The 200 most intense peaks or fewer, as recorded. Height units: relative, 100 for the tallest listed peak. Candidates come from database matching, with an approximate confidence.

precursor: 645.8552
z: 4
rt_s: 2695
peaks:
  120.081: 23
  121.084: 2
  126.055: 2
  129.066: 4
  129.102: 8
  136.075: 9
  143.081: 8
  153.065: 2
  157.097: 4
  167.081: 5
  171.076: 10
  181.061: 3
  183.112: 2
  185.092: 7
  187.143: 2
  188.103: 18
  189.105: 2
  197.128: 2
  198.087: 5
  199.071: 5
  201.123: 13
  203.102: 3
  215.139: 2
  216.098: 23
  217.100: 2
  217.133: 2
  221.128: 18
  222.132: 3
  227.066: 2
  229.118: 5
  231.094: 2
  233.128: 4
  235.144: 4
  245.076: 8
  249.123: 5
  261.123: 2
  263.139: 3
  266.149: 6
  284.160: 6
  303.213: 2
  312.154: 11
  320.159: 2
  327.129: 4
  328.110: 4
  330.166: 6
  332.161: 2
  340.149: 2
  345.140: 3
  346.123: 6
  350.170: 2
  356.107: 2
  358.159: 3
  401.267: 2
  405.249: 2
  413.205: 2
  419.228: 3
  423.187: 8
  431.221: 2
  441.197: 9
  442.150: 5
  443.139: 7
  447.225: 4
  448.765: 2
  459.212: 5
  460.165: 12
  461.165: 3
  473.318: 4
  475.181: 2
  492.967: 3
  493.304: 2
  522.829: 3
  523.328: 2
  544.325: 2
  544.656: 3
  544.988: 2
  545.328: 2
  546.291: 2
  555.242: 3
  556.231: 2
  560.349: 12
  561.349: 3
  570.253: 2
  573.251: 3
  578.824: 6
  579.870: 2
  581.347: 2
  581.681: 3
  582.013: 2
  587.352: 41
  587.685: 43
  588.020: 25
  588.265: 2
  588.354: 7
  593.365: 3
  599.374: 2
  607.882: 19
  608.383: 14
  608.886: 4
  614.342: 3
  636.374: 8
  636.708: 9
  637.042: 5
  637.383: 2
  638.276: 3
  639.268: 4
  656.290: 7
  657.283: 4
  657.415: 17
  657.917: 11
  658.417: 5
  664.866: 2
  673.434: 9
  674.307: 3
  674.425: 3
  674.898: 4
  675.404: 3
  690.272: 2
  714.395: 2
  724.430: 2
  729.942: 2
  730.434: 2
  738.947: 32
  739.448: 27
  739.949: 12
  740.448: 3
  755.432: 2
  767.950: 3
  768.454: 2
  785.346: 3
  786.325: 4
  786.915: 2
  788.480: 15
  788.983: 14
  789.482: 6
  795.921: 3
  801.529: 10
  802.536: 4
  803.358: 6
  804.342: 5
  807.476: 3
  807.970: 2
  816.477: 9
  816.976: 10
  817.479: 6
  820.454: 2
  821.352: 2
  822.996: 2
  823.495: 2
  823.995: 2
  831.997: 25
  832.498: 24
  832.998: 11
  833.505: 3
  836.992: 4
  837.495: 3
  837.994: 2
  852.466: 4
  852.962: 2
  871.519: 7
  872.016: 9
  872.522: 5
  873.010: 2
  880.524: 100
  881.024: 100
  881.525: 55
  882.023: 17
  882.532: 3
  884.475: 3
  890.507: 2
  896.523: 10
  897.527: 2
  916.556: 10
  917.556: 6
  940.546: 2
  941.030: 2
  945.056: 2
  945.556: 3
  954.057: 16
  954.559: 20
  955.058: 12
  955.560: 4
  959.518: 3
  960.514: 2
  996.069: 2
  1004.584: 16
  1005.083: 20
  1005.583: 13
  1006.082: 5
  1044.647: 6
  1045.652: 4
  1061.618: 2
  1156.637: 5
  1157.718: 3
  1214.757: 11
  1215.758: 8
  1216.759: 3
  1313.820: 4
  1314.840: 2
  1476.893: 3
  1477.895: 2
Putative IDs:
#1 NTEDITFPSVYVGLKDKLSGIRK, 0.99
Mass error: -1.6 ppm | Matched intensity: 83% | Bond coverage: 18 of 22 | Protein match: Tripartite motif-containing protein 16 (TRIM16, O95361) | Location: 290-312 | Precursor neutral mass: 2579.392 Da
Matched peaks: y16^2 880.524 | y16^2 13C 881.024 | y16^2 13C2 881.525 | y16^3 13C 587.685 | y16^3 587.352 | y13^2 738.947 | y13^2 13C 739.448 | y15^2 831.997 | y16^3 13C2 588.020 | y15^2 13C 832.498 | Imm-F 120.081 | b2 216.098 | y17^2 13C 954.559 | y18^2 13C 1005.083 | y11^2 607.882 | int TF-CO 221.128 | a2 188.103 | y16^2 13C3 882.023 | y12^2 657.415 | y18^2 1004.584 | y17^2 954.057 | y14^2 788.480 | y11^2 13C 608.383 | y14^2 13C 788.983 | y18^2 13C2 1005.583 | int LS 201.123 | y17^2 13C2 955.058 | y13^2 13C2 739.949 | y5 560.349 | b4 460.165 | y12^2 13C 657.917 | y15^2 13C2 832.998 | y11 1214.757 | int DIT-H2O 312.154 | y7 801.529 | y8 916.556 | y6 673.434 | Imm-Y 136.075 | y16-NH3^2 872.016 | y17^3 13C 636.708 | int ED 245.076 | y11 13C 1215.758 | y1-H2O 129.102 | y17^3 636.374 | b6-H2O 656.290 | y16-H2O^2 871.519 | y16^3 13C3 588.354 | int PS 185.092 | b4-NH3 443.139 | b7-H2O 803.358 | int PSV-H2O 266.149 | y14^2 13C2 789.482 | int TED 346.123 | int DIT 330.166 | y9 1044.647 | int PSV 284.160 | y8 13C 917.556 | y16-NH3^2 13C 872.522 | b2-NH3 199.071 | b7-NH3 804.342 | int PS-H2O 167.081 | y17^3 13C2 637.042 | b2-H2O 198.087 | int DI 229.118 | y12^2 13C2 658.417 | int TF 249.123 | y18^2 13C3 1006.082 | b3-H2O 327.129 | int VY-CO 235.144 | y7 13C 802.536 | b3-NH3 328.110 | y11^2 13C2 608.886 | y17^2 13C3 955.560 | int PSVY 447.225 | y12 1313.820 | int VG 157.097 | y4 473.318 | y9 13C 1045.652 | y15^2 13C3 833.505 | y5 13C 561.349 | int VYVG 419.228 | b5-H2O 555.242 | b5 573.251 | y13^3 492.967 | y11 13C2 1216.759 | y13 1476.893 | b3 345.140 | y17-H2O^2 13C 945.556 | int TF-CO 13C 222.132 | y9^2 522.829 | y13^2 13C3 740.448 | b4 13C 461.165 | int EDI 358.159 | int VY 263.139 | y13^3 13C 493.304 | y15-H2O^2 822.996 | int LS-H2O 183.112 | y15-H2O^2 13C 823.495 | int ED-H2O 227.066 | y13 13C 1477.895 | int IT 215.139 | int PSVYV 546.291 | int IT-H2O 197.128 | int EDI-H2O 340.149 | y7^2 401.267 | Imm-F 13C 121.084 | y15-H2O^2 13C2 823.995 | int SVY 350.170 | y18-NH3^2 996.069 | b2 13C 217.100 | y2 303.213 | int YVG 320.159 | y9^2 13C 523.328 | y11-NH3^2 599.374 | y13-H2O^2 729.942 | int IT-CO 187.143 | y13-NH3^2 730.434 | int FPS 332.161 | a2 13C 189.105 | y17-H2O^2 945.056

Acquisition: Sample from Homo sapiens. Enzymatic digestion was performed using trypsin. MS2 fragmentation method: HCD.